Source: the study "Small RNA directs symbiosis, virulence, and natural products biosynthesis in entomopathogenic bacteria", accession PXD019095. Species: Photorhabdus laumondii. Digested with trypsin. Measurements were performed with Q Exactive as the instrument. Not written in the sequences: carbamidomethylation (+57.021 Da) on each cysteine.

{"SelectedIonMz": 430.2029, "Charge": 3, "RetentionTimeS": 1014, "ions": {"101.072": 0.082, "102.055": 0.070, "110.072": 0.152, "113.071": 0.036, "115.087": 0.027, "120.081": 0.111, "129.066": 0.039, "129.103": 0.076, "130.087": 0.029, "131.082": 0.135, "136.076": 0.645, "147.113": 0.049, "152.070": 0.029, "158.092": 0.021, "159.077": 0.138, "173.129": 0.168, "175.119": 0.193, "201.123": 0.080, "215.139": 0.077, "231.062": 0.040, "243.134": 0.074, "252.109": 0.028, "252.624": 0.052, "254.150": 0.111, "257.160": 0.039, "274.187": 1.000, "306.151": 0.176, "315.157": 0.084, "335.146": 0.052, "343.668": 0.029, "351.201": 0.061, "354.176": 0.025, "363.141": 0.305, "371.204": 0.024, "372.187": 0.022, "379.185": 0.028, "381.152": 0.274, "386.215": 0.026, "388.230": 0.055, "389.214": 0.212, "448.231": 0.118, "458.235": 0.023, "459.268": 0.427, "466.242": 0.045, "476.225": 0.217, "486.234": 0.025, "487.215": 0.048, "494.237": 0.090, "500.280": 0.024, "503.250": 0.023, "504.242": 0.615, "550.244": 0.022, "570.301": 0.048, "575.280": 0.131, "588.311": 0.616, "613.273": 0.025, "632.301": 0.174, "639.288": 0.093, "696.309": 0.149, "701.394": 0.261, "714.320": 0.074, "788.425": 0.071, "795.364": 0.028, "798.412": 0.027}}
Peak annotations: y1 +R (175.119) | y2 +V (274.187) | y3 +D (389.214) | y4 +N(deam) (504.242) | y4²⁺ (252.624) | y5 +A (575.280) | y6 +G (632.301) | y7 +Y (795.364) | b3 +ENH (381.152) | b4 +L (494.237) | b6 +YG (714.320) | y1-NH3 (158.092) | y2-NH3 (257.160) | y3-H2O (371.204) | y3-NH3 (372.187) | y4-H2O (486.234) | y4-NH3 (487.215) | b3-H2O (363.141) | b4-H2O (476.225) | b5-H2O (639.288) | b6-H2O (696.309) | a1 (102.055) | a4 (466.242) | internal GA-CO (101.072) | internal GA (129.066) | internal N(deam)D (231.062) | internal NH (252.109) | immonium H (110.072) | immonium Y (136.076)
Proposed sequence: ENHLYGAN(deam)DVR (90%)
Molecular formula: C54H81N17O20 | Monoisotopic mass: 1287.5844 Da | Mass error: +1.9 ppm | Explained intensity: 59% | Protein match: Glutathione hydrolase proenzyme (ggt, A0A6L9JMZ4) | Taxon: Photorhabdus laumondii | Precursor neutral mass: 1287.587 Da